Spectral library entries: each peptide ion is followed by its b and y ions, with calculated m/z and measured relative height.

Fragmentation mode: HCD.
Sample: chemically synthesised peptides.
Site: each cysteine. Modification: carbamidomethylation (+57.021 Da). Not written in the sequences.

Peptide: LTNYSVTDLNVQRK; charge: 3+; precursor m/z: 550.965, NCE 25
215.14 22 b2
216.14 2 y3^2
303.21 1 y2
329.18 4 b3
379.24 4 y6^2
431.27 2 y3
487.27 7 y8^2
492.25 2 b4
530.34 2 y4
536.81 11 y9^2
580.33 42 y10^2
644.38 3 y5
661.86 31 y11^2
718.88 100 y12^2
752.89 1 b13^2
757.47 3 y6
769.40 46 y13^2
872.49 2 y7
973.54 4 y8
1072.61 1 y9
1159.64 2 y10

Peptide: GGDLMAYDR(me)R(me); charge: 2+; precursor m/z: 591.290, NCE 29
189.13 22 y1
230.08 15 b3
343.16 11 b4
354.69 3 y5^2
359.25 58 y2
420.21 7 y6^2
474.20 10 b5
476.76 100 y7^2
534.27 12 y8^2
545.24 9 b6
823.33 13 b8
993.45 4 b9

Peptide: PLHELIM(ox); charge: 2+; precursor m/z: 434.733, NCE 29
166.05 100 y1
211.14 15 b2
279.14 25 y2
295.67 16 b5^2
348.20 31 b3
477.25 95 b4
590.33 100 b5
658.32 37 y5
703.41 11 b6

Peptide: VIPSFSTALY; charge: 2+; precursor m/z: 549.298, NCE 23
182.08 100 y1
213.16 36 b2
295.17 24 y2
467.25 4 y4
544.31 3 b5
554.28 3 y5
631.34 3 b6
732.39 4 b7
803.43 45 b8
885.44 49 y8
916.51 42 b9

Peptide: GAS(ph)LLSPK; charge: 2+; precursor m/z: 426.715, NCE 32
129.07 21 b2
147.11 38 y1
222.64 3 y4^2
244.17 100 y2
296.06 10 b3
331.20 82 y3
398.20 1 y7^2
444.28 69 y4
557.37 24 y5
724.36 7 y6

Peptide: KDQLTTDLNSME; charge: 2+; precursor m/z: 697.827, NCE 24
148.06 54 y1
244.13 6 b2
279.10 76 y2
366.13 25 y3
372.19 7 b3
401.70 1 b7^2
458.24 4 b8^2
480.18 16 y4
485.27 31 b4
515.26 18 b9^2
558.78 100 b10^2
586.32 36 b5
593.26 6 y5
624.30 10 b11^2
687.37 13 b6
708.29 4 y6
802.39 19 b7
809.33 9 y7
910.38 10 y8
915.48 31 b8
1023.47 2 y9
1029.52 35 b9
1116.55 67 b10
1247.59 15 b11

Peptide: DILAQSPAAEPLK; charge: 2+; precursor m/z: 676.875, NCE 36
147.11 15 y1
229.12 100 b2
260.20 9 y2
342.20 43 b3
357.25 90 y3
363.21 8 y7^2
413.24 9 b4
486.29 11 y4
557.33 11 y5
628.37 6 y6
725.42 53 y7
812.45 38 y8
940.51 11 y9
1011.55 23 y10
1124.63 6 y11

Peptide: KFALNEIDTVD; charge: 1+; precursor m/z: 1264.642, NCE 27
347.21 6 b3
460.29 15 b4
574.33 13 b5
703.38 43 b6
816.46 72 b7
931.49 80 b8
1032.54 40 b9
1131.60 100 b10
1136.55 3 y10

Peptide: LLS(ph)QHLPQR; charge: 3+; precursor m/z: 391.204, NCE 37
175.12 28 y1
200.62 2 y3^2
227.18 2 b2
303.18 5 y2
325.69 9 y5^2
400.23 100 y3
513.31 43 y4
650.37 17 y5
778.43 1 y6

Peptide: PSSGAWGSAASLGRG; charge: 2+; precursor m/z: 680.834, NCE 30
185.09 27 b2
272.12 8 b3
329.15 8 b4
400.18 36 b5
489.28 12 y5
560.32 16 y6
586.26 18 b6
631.35 17 y7
718.38 27 y8
775.41 100 y9
961.48 81 y10
1032.52 20 y11
1089.54 21 y12
1176.58 42 y13
1263.61 23 y14

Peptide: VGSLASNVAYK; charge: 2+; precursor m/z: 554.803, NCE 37
147.11 28 y1
157.10 71 b2
244.13 57 b3
310.18 58 y2
341.18 2 y6^2
357.21 2 b4
381.21 60 y3
480.28 21 y4
594.32 15 y5
629.33 6 b7
681.36 61 y6
752.39 100 y7
865.48 14 y8
952.51 11 y9
1009.53 28 y10

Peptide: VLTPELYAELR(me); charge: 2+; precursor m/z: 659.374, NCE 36
189.13 19 y1
213.16 64 b2
302.22 19 y2
314.21 10 b3
333.18 1 y5^2
431.26 8 y3
502.30 32 y4
502.77 24 y8^2
553.30 3 y9^2
665.36 57 y5
778.45 68 y6
907.49 37 y7
1004.54 100 y8
1105.59 23 y9
1218.67 2 y10

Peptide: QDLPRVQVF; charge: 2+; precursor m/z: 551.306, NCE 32
166.09 53 y1
244.09 30 b2
265.15 16 y2
355.20 3 b6^2
357.18 14 b3
419.23 8 b7^2
468.77 9 b8^2
610.33 4 b5
648.38 6 y5
709.40 14 b6
745.44 100 y6
837.46 30 b7
858.52 45 y7
936.53 7 b8
973.55 20 y8